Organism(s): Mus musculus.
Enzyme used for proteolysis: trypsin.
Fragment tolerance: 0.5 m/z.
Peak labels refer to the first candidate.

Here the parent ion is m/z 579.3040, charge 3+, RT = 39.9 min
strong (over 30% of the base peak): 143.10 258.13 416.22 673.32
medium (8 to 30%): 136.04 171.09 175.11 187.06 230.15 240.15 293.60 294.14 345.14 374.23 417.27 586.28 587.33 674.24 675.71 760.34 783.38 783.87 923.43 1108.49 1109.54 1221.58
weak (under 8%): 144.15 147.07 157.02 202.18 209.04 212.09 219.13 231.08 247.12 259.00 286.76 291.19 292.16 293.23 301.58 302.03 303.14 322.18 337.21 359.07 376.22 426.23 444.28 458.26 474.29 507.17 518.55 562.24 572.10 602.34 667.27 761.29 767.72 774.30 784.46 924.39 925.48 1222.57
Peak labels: 136.04 = Imm-Y; 143.10 = a2; 157.02 = y1-H2O; 171.09 = b2; 175.11 = y1; 230.15 = a3; 240.15 = b3-H2O; 258.13 = b3; 294.14 = y5²⁺; 303.14 = y2; 337.21 = y6²⁺; 374.23 = y3; 586.28 = y5; 587.33 = y5+i; 602.34 = y11-H2O²⁺; 673.32 = y6; 674.24 = y6+i; 675.71 = y12²⁺; 760.34 = y7; 761.29 = y7+i; 783.38 = y14²⁺; 923.43 = y8; 924.39 = y8+i; 1108.49 = y10; 1109.54 = y10+i; 1221.58 = y11; 1222.57 = y11+i
Plausible peptides:
1. AVSEKLGQYSSPDAKR | confident, 99%
PTMs: none
Formula: C74H122N22O26
Calculated mass: 1734.8901 Da
Mass error: +0.1 ppm
Bond coverage: 12 of 15
Precursor neutral mass: 1734.890 Da
Residues whose order the peaks leave open: A1-V2, G7-Q8, P12-D13